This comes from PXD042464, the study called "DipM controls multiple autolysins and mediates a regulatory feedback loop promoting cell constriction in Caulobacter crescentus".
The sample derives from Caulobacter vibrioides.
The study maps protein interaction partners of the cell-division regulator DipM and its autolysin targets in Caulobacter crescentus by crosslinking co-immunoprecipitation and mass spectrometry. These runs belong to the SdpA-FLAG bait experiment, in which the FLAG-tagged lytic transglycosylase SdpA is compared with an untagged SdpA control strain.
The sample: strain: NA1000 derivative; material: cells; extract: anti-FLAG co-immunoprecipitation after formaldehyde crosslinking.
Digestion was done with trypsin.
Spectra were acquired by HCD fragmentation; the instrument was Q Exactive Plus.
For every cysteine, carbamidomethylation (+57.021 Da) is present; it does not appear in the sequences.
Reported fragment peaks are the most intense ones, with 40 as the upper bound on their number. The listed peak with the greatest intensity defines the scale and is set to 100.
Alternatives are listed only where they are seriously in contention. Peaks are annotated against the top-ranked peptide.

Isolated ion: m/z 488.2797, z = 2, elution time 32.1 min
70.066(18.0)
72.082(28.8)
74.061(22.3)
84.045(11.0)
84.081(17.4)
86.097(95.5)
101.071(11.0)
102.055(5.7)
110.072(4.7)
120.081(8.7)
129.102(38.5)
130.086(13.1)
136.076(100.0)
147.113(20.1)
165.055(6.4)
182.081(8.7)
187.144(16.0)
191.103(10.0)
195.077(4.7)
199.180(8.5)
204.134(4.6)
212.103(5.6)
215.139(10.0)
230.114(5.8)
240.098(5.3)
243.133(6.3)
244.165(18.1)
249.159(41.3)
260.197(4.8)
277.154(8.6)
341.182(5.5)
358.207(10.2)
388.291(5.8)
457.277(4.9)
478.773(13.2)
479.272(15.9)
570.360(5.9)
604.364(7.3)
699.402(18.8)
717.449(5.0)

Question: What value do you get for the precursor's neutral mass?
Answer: 974.545 Da. Working: subtract the proton mass 1.00728 from the m/z, then multiply by 2.

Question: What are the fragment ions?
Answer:
  147.113 y(1)
  244.165 y(2)
  358.207 y(3)
  457.277 y(4)
  570.360 y(5)
  699.402 y(6)
  277.154 b(2)
  129.102 y(1)-H2O
  130.086 y(1)-NH3
  341.182 y(3)-NH3
  249.159 a(2)
  479.272 precursor-H2O^2
  212.103 int NP
  215.139 int LE-CO
  243.133 int LE
  70.066 immonium P
  72.082 immonium V
  84.045 immonium E-H2O
  84.081 immonium K-NH3
  86.097 immonium L/I
  102.055 immonium E
  136.076 immonium Y

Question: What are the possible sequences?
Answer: {"YLELVNPK": "99%"}

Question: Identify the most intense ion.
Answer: That's immonium Y at m/z 136.076, in other words the immonium ion of tyrosine.

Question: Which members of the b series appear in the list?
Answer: b2.

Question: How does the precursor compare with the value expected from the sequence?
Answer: A theoretical m/z of 488.2791 puts the error at +1.2 ppm.